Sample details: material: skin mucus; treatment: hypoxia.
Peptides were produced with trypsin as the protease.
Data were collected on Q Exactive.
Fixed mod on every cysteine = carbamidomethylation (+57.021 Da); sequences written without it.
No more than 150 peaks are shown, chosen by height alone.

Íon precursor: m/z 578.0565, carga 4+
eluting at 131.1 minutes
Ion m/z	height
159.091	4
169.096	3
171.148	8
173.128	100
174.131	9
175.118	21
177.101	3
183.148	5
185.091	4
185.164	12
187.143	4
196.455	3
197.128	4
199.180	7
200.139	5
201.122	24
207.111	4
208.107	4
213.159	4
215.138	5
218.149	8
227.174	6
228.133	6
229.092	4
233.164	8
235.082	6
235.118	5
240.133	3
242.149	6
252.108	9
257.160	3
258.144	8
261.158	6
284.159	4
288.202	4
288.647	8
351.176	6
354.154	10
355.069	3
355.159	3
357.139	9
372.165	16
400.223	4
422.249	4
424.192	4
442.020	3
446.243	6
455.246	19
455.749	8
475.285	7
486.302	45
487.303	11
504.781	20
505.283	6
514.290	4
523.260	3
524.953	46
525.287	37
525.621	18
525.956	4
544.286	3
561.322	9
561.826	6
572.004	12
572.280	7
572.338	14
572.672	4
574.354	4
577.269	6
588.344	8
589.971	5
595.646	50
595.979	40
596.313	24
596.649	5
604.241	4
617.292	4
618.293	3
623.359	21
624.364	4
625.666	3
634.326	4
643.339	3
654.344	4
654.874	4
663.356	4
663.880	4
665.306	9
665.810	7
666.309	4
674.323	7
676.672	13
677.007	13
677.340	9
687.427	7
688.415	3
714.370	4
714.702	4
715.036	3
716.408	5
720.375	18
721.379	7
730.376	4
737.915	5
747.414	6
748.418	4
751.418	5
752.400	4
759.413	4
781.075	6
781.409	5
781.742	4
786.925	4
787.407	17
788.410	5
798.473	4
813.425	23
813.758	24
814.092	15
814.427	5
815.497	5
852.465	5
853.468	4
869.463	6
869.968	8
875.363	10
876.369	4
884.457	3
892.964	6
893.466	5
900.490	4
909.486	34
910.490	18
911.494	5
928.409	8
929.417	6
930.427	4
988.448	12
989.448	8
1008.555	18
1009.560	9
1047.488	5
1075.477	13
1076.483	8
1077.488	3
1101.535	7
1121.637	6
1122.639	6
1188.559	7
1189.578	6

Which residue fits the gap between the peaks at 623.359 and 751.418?
The residue mass of glutamine (Q) is 128.059, which matches the gap of 128.059.

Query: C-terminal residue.
That is arginine (R).

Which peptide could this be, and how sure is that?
{"SISFHPSGDFLLVGTQHPTLR": 0.99}

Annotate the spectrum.
173.128 = a2 | 174.131 = a2 13C | 175.118 = y1 | 185.091 = PS internal | 185.164 = LV-CO internal | 187.143 = TL-CO internal | 197.128 = TL-H2O internal | 199.180 = LL-CO internal | 201.122 = b2 | 213.159 = LV internal | 215.138 = TL internal | 227.174 = LL internal | 233.164 = FL-CO internal | 235.118 = HP internal | 240.133 = VGT-H2O internal | 258.144 = VGT internal | 261.158 = FL internal | 288.202 = y2 | 354.154 = SFH-H2O internal | 355.159 = SFH-H2O internal 13C | 357.139 = PSGD internal | 372.165 = SFH internal | 424.192 = GTQH internal | 446.243 = y8-H2O++ | 455.246 = y8++ | 455.749 = y8++ 13C | 486.302 = y4 | 487.303 = y4 13C | 504.781 = y9++ | 505.283 = y9++ 13C | 544.286 = a5 | 561.322 = y10++ | 561.826 = y10++ 13C | 572.280 = b5 | 617.292 = PSGDFL internal | 618.293 = PSGDFL internal 13C | 623.359 = y5 | 624.364 = y5 13C | 625.666 = y17+++ | 751.418 = y6 | 852.465 = y7 | 853.468 = y7 13C | 869.463 = y16++ | 869.968 = y16++ 13C | 909.486 = y8 | 910.490 = y8 13C | 911.494 = y8 13C2 | 928.409 = b9 | 929.417 = b9 13C | 930.427 = b9 13C2 | 1008.555 = y9 | 1009.560 = y9 13C | 1047.488 = a10 | 1075.477 = b10 | 1076.483 = b10 13C | 1077.488 = b10 13C2 | 1121.637 = y10 | 1122.639 = y10 13C | 1188.559 = b11

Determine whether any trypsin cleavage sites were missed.
Missed cleavages: none.

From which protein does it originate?
Cleavage stimulation factor subunit 1 (CSTF1, A0A671X343), residues 222 to 242.

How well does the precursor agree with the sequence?
The m/z calculates to 578.0564, so the error is +0.2 ppm.

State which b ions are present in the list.
b2, b5, b9, b10 and b11.